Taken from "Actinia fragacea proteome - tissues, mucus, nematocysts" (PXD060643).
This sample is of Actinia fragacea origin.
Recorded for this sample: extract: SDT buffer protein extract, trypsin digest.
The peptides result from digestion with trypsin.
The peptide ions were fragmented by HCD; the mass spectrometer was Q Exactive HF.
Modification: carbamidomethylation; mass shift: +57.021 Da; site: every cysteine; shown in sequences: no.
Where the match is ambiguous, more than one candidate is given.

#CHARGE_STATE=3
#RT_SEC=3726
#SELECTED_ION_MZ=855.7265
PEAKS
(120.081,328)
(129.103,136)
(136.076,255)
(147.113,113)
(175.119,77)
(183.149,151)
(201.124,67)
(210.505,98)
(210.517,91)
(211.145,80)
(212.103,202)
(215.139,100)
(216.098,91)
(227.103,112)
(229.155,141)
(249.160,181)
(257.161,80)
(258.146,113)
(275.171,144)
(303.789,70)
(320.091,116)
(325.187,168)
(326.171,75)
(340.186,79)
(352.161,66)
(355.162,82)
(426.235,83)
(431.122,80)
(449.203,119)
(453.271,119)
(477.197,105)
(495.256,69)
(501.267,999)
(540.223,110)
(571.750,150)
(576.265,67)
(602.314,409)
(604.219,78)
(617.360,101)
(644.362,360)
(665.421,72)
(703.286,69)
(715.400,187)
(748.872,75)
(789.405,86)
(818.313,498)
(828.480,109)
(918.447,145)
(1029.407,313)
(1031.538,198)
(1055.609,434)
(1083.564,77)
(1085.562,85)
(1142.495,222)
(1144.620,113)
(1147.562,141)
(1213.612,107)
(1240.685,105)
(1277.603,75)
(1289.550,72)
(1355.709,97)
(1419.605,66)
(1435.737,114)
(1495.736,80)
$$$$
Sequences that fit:
* VDHGMYDPNLFEGDM(+15.99)LLTPEQK (confidence 99%)
Mods: oxidation on M15
Elemental formula: C112H169N27O38S2
Calculated monoisotopic mass: 2564.1563 Da
Precursor mass error: +0.5 ppm
Intensity explained: 56%
Backbone bonds with an ion: 14 of 21
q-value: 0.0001
Protein: Metalloendopeptidase (LOC116290999, A0A6P8HE49)
Residues: 16-37
Neutral mass: 2564.158 Da
Specificity: one end was not made by the enzyme
Matched peaks: 501.267 is y4, 818.313 is b7, 602.314 is y5, 120.081 is immonium F, 1029.407 is b9, 136.076 is immonium Y, 1142.495 is b10, 212.103 is PN internal, 715.400 is y6, 325.187 is PNL internal, 571.750 is b10++, 275.171 is y2, 1147.562 is y10, 129.103 is y1-H2O, 320.091 is GDM(+15.99) internal, 258.146 is y2-NH3, 147.113 is y1, 227.103 is PE internal, 540.223 is b5, 828.480 is y7, 215.139 is LT internal, 355.162 is PEQ internal, 257.161 is y2-H2O, 1083.564 is y10-CH4SO, 1289.550 is b11, 703.286 is b6, 352.161 is b3